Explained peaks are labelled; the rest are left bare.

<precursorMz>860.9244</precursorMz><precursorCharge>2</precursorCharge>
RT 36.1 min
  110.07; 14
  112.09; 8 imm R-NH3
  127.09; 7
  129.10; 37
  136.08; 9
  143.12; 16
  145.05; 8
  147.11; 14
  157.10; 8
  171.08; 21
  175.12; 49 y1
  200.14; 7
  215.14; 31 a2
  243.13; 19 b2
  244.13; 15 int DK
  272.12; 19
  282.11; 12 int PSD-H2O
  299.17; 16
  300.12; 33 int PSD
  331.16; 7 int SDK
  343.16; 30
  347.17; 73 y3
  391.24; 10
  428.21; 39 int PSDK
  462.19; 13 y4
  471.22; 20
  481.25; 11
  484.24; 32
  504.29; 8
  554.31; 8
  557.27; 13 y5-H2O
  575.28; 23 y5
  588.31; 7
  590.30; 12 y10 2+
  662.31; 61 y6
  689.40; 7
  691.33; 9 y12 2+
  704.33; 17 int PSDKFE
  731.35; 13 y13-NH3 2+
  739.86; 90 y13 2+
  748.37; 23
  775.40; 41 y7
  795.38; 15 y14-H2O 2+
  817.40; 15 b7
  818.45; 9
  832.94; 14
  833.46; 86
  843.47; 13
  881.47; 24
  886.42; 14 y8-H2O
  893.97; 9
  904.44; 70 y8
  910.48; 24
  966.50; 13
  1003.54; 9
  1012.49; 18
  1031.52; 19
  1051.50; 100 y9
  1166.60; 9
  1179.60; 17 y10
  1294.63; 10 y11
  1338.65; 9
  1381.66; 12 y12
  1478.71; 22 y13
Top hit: LEPSDKFEISIDGDR
Conf.: 0.99
Could also be: none
Elemental formula: C74H117N19O28 | Precursor mass error: +1.6 ppm | Bond coverage: 12 of 14 | Protein's organism: Homo sapiens | Order not shown by the fragments: L1-E2, G13-D14

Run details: Species of origin: Homo sapiens. enzyme=trypsin. Which fragmentation method? HCD.